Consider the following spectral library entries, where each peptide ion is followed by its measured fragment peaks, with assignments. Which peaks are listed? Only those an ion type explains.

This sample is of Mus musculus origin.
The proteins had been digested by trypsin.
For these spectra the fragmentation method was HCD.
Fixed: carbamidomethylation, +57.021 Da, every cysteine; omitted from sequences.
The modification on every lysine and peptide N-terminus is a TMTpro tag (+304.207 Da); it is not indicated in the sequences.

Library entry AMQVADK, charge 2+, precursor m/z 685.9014
m/z = 451.320; intensity = 100; annotation = y1
m/z = 920.483; intensity = 65; annotation = b6
m/z = 376.252; intensity = 60; annotation = b1
m/z = 635.350; intensity = 51; annotation = b3
m/z = 637.383; intensity = 44; annotation = y3
m/z = 734.419; intensity = 39; annotation = b4
m/z = 995.550; intensity = 31; annotation = y6
m/z = 305.214; intensity = 26; annotation = tag ion
m/z = 507.292; intensity = 26; annotation = b2
m/z = 805.457; intensity = 23; annotation = b5
m/z = 736.453; intensity = 22; annotation = y4
m/z = 566.347; intensity = 20; annotation = y2
m/z = 864.512; intensity = 16; annotation = y5
m/z = 676.900; intensity = 13; annotation = parent-18^2+
m/z = 348.257; intensity = 10; annotation = a1
m/z = 706.423; intensity = 7; annotation = a4
m/z = 847.488; intensity = 7; annotation = y5-17
m/z = 607.357; intensity = 6; annotation = a3
Confidence: 99%

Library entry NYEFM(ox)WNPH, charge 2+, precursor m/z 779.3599
m/z = 253.130; intensity = 100; annotation = y2
m/z = 156.077; intensity = 83; annotation = y1
m/z = 235.119; intensity = 73; annotation = y2-18
m/z = 711.364; intensity = 37; annotation = b3
m/z = 858.432; intensity = 29; annotation = b4
m/z = 159.092; intensity = 28; annotation = imm. W
m/z = 1005.468; intensity = 18; annotation = b5
m/z = 941.469; intensity = 17; annotation = b5-64
m/z = 419.258; intensity = 15; annotation = b1
m/z = 120.081; intensity = 14; annotation = imm. F
m/z = 830.437; intensity = 12; annotation = a4
m/z = 582.322; intensity = 11; annotation = b2
m/z = 1241.593; intensity = 11; annotation = b7-64
m/z = 1305.595; intensity = 7; annotation = b7
m/z = 554.327; intensity = 6; annotation = a2
m/z = 683.369; intensity = 5; annotation = a3
m/z = 770.854; intensity = 4; annotation = parent-17^2+
m/z = 367.173; intensity = 4; annotation = y3
m/z = 1127.548; intensity = 4; annotation = b6-64
m/z = 136.076; intensity = 4; annotation = imm. Y
m/z = 305.215; intensity = 3; annotation = tag ion
m/z = 349.162; intensity = 3; annotation = y3-18
Confidence: 99%

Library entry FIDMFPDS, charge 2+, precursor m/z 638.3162
m/z = 811.435; intensity = 100; annotation = b4
m/z = 680.394; intensity = 96; annotation = b3
m/z = 318.130; intensity = 84; annotation = y3
m/z = 958.503; intensity = 66; annotation = b5
m/z = 120.081; intensity = 63; annotation = imm. F
m/z = 213.087; intensity = 58; annotation = int. PD
m/z = 930.508; intensity = 37; annotation = a5
m/z = 185.092; intensity = 22; annotation = int. PD-28
m/z = 300.119; intensity = 19; annotation = y3-18
m/z = 452.283; intensity = 19; annotation = b1
m/z = 565.368; intensity = 11; annotation = b2
m/z = 783.440; intensity = 10; annotation = a4
m/z = 221.077; intensity = 7; annotation = y2
m/z = 203.066; intensity = 7; annotation = y2-18
m/z = 465.198; intensity = 5; annotation = y4
m/z = 305.214; intensity = 5; annotation = tag ion
m/z = 424.288; intensity = 5; annotation = a1
m/z = 360.156; intensity = 2; annotation = int. IDM
m/z = 537.374; intensity = 2; annotation = a2
m/z = 245.129; intensity = 2; annotation = int. FP
Confidence: 99%

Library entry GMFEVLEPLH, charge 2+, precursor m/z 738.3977
m/z = 156.077; intensity = 100; annotation = y1
m/z = 1110.581; intensity = 57; annotation = b7
m/z = 868.456; intensity = 50; annotation = b5
m/z = 769.387; intensity = 43; annotation = b4
m/z = 366.213; intensity = 36; annotation = y3
m/z = 981.539; intensity = 29; annotation = b6
m/z = 1320.721; intensity = 10; annotation = b9
m/z = 640.344; intensity = 8; annotation = b3
m/z = 269.161; intensity = 8; annotation = y2
m/z = 493.277; intensity = 6; annotation = b2
m/z = 477.246; intensity = 6; annotation = y4-18
m/z = 1207.635; intensity = 5; annotation = b8
m/z = 183.149; intensity = 5; annotation = int. PL-28
m/z = 1082.588; intensity = 5; annotation = a7
m/z = 840.461; intensity = 5; annotation = a5
m/z = 362.236; intensity = 4; annotation = b1
m/z = 741.393; intensity = 4; annotation = a4
m/z = 729.393; intensity = 3; annotation = parent-18^2+
m/z = 243.134; intensity = 3; annotation = int. LE
m/z = 953.545; intensity = 2; annotation = a6
m/z = 495.256; intensity = 2; annotation = y4
m/z = 1292.723; intensity = 2; annotation = a9
m/z = 348.203; intensity = 2; annotation = y3-18
m/z = 612.349; intensity = 2; annotation = a3
m/z = 120.081; intensity = 2; annotation = imm. F
m/z = 211.144; intensity = 2; annotation = int. PL
m/z = 608.340; intensity = 2; annotation = y5
m/z = 465.283; intensity = 1; annotation = a2
m/z = 707.406; intensity = 1; annotation = y6
m/z = 305.214; intensity = 1; annotation = tag ion
m/z = 251.150; intensity = 1; annotation = y2-18
Confidence: 99%

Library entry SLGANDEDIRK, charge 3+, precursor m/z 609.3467
m/z = 360.756; intensity = 100; annotation = y3^2+
m/z = 1106.528; intensity = 56; annotation = b8
m/z = 482.791; intensity = 26; annotation = y5^2+
m/z = 862.459; intensity = 23; annotation = b6
m/z = 451.320; intensity = 19; annotation = y1
m/z = 305.214; intensity = 11; annotation = tag ion
m/z = 392.246; intensity = 7; annotation = b1
m/z = 633.388; intensity = 7; annotation = b4
m/z = 590.397; intensity = 6; annotation = y2-17
m/z = 720.505; intensity = 6; annotation = y3
m/z = 717.896; intensity = 6; annotation = y10^2+
m/z = 603.342; intensity = 5; annotation = parent-18^3+
m/z = 505.331; intensity = 5; annotation = b2
m/z = 418.270; intensity = 5; annotation = y4^2+
m/z = 1321.709; intensity = 4; annotation = y9
m/z = 747.432; intensity = 4; annotation = b5
m/z = 991.502; intensity = 4; annotation = b7
m/z = 562.346; intensity = 4; annotation = b3
Confidence: 99%